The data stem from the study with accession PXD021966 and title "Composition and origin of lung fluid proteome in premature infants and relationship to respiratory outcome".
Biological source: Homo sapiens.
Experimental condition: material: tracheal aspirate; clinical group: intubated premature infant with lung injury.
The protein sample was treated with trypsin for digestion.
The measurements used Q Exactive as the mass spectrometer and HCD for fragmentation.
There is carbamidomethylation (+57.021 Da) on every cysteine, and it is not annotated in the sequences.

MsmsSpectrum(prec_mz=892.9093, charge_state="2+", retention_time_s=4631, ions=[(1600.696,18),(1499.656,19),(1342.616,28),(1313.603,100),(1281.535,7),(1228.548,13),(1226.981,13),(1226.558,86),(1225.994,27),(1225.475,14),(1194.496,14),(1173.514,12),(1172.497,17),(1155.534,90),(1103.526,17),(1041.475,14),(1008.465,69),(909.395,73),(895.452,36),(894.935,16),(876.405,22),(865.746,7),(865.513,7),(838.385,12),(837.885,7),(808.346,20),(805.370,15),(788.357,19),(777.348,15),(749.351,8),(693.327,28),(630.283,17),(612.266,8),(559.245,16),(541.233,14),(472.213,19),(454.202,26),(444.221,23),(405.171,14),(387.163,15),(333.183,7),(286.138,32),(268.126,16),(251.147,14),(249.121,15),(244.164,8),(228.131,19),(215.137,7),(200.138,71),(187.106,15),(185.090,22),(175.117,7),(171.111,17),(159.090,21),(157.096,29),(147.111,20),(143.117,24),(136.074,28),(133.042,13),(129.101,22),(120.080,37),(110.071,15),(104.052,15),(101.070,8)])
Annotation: {"175.12": "y1+", "333.18": "y3+", "693.33": "y6+", "808.35": "y7+", "909.40": "y8+", "1008.47": "y9+", "1155.53": "y10+", "1226.56": "y11+", "1313.60": "y12+", "1499.66": "y13+", "185.09": "b2+", "286.14": "b3+", "472.21": "b4+", "559.25": "b5+", "630.28": "b6+", "777.35": "b7+", "876.41": "b8+", "268.13": "b3-H2O+", "454.20": "b4-H2O+", "541.23": "b5-H2O+", "612.27": "b6-H2O+", "157.10": "a2+", "444.22": "a4+", "749.35": "a7+", "120.08": "imm. F", "159.09": "imm. W"}
Likeliest peptide: SPTWSAFVTDSSWSAR
Estimated confidence: 99%
Other candidates: nothing close
Modified residues: none
Theoretical neutral mass: 1783.8166 Da
Precursor error: -7.0 ppm
Matched intensity: 56%
Bond coverage: 11 of 15
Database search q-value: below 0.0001
From protein: Galectin-3-binding protein (LGALS3BP, Q08380)
Position in protein: 411-426
Protein's organism: Homo sapiens
Observed mass: 1783.804 Da
Termini: one end was not made by the enzyme